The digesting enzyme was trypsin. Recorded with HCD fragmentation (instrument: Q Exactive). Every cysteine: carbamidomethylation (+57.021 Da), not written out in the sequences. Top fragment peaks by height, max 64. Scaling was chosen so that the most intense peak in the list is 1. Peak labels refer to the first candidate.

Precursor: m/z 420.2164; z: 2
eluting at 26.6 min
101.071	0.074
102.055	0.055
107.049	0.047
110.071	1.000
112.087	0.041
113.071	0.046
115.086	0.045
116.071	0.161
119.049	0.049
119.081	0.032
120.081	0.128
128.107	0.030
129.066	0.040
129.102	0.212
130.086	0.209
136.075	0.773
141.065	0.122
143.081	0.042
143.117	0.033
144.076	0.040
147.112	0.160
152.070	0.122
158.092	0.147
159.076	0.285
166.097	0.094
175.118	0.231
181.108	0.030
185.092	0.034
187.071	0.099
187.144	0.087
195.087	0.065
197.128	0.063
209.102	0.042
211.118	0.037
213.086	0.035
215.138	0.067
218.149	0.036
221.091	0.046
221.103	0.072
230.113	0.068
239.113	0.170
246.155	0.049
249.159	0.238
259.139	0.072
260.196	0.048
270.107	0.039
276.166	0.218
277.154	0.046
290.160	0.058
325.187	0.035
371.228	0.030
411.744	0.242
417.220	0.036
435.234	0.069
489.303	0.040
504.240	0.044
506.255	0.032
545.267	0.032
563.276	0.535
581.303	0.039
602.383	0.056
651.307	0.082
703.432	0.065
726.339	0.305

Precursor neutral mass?
Applying (m/z − 1.00728) × 2 yields 838.418 Da.

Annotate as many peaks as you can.
102.055 imm. E
112.087 imm. R-NH3
136.075 imm. Y
158.092 y1-NH3
175.118 y1
249.159 a2
276.166 y2
277.154 b2
506.255 y4
545.267 y5-H2O
563.276 y5
726.339 y6

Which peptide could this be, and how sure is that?
#1 IYGTETR (0.98)
Looks chimeric with: HTITQIK [z=2] - y1 147.112, b2 239.113, y2 260.196, y4 489.303, b5 581.303, y5 602.383, y6 703.432